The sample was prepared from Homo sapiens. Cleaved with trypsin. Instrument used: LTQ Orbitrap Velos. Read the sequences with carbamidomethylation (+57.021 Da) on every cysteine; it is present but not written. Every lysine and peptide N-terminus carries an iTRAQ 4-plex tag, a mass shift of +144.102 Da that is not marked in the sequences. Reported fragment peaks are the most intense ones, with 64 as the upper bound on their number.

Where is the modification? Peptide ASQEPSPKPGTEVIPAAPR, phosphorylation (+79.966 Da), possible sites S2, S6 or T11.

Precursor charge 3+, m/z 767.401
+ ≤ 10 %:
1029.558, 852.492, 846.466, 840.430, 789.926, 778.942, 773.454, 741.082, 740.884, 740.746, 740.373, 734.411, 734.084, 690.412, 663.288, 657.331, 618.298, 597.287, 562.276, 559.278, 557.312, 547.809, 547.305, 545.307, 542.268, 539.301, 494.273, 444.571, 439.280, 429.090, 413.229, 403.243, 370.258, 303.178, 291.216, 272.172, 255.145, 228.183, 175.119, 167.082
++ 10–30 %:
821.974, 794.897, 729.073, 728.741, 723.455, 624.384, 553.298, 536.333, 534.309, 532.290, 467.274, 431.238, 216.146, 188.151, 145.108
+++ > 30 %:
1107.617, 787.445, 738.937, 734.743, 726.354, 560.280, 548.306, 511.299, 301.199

S6 bears the modification, and the peptide is ASQEPS(ph)PKPGTEVIPAAPR. When tested against b(2) at 303.178, b(3) at 431.238 and b(4) at 560.280, the placement at S6 holds and the placement at S2 does not. When tested against y(12)(2+) at 690.412, y(13)(2+) at 738.937 and y(11) at 1107.617, the placement at S6 holds and the placement at T11 does not.

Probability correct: 99%
Fragment annotation: [(175.119, "y(1)"), (272.172, "y(2)"), (511.299, "y(5)"), (624.384, "y(6)"), (723.455, "y(7)"), (852.492, "y(8)"), (1107.617, "y(11)"), (690.412, "y(12)(2+)"), (738.937, "y(13)(2+)"), (216.146, "b(1)"), (303.178, "b(2)"), (431.238, "b(3)"), (560.280, "b(4)"), (657.331, "b(5)"), (255.145, "y(2)-NH3"), (494.273, "y(5)-NH3"), (545.307, "y(11)-H2O(2+)"), (773.454, "y(14)-H3PO4(2+)"), (821.974, "y(15)-H3PO4(2+)"), (413.229, "b(3)-H2O"), (542.268, "b(4)-H2O"), (726.354, "b(6)-H3PO4"), (548.306, "b(8)-H3PO4(2+)"), (789.926, "b(13)-H3PO4(2+)"), (846.466, "b(14)-H3PO4(2+)"), (188.151, "a(1)"), (403.243, "a(3)"), (532.290, "a(4)"), (734.743, "precursor-H3PO4(3+)"), (370.258, "internal PK"), (145.108, "tag ion")]